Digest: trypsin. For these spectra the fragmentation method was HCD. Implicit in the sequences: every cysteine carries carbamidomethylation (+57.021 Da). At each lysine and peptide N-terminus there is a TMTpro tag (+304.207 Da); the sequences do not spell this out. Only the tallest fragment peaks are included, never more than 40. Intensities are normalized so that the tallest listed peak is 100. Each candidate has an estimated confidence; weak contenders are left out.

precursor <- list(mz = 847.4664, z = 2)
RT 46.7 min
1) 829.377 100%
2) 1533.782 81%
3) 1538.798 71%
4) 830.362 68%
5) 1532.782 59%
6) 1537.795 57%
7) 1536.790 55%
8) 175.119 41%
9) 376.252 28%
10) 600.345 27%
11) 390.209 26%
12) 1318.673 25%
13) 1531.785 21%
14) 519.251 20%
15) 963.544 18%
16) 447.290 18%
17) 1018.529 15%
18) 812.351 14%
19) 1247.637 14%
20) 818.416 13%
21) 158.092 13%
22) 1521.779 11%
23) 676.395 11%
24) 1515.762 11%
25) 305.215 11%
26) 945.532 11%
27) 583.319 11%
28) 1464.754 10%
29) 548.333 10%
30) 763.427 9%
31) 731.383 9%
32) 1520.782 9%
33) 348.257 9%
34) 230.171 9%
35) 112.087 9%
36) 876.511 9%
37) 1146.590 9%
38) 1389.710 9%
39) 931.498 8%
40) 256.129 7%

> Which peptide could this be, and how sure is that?
AATQSLSMPASLGR
Probability correct: 99%

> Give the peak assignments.
Imm-R-NH3: 112.087
y1-NH3: 158.092
y1: 175.119
int PAS: 256.129
tag ion: 305.215
a1: 348.257
b1: 376.252
b2: 447.290
b3: 548.333
y6-NH3: 583.319
y6: 600.345
b4: 676.395
y7: 731.383
b5: 763.427
y8: 818.416
b6: 876.511
y9: 931.498
b7-H2O: 945.532
b7: 963.544
y10: 1018.529
y11: 1146.590
y12: 1247.637
y13: 1318.673

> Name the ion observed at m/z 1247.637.
The ion y12 gives the peak at m/z 1247.637; it corresponds to the last 12 residues (TQSLSMPASLGR), charge 1+.

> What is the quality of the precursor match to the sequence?
Against the calculated m/z of 847.4649, the error is +1.7 ppm.